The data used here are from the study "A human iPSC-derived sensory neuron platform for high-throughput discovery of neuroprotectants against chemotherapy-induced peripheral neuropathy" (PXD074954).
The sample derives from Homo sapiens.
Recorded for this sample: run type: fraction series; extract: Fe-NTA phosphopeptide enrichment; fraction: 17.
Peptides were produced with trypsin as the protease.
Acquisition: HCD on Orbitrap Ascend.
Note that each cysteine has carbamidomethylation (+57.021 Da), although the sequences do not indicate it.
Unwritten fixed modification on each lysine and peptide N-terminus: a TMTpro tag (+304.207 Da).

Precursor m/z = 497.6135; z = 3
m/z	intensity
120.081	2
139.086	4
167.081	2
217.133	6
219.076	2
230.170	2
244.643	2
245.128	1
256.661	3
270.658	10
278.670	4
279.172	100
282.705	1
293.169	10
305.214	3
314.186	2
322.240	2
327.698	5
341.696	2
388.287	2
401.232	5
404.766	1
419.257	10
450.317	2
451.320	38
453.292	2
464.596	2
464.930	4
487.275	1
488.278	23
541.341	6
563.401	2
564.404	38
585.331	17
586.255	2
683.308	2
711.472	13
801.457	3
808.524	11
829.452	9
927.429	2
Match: NS[Phospho]PPFLK (secure, 99%)
Mods: phosphorylation on S2; Intensity explained: 51%; Bond coverage: 6 of 6; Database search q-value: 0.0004; Protein: Zinc finger protein 318 (ZNF318, Q5VUA4); Organism: Homo sapiens; Neutral mass: 1489.819 Da; Residues the ladder does not order: none
Ion assignments:
120.081: imm(F)
217.133: int PF-CO
245.128: int PF
282.705: y2²⁺
305.214: cleaved tag
404.766: y4²⁺
419.257: b1
451.320: y1
453.292: y5²⁺
488.278: b2-H3PO4
564.404: y2
585.331: b3-H3PO4
586.255: b2
683.308: b3
711.472: y3
808.524: y4
829.452: b5-H3PO4
927.429: b5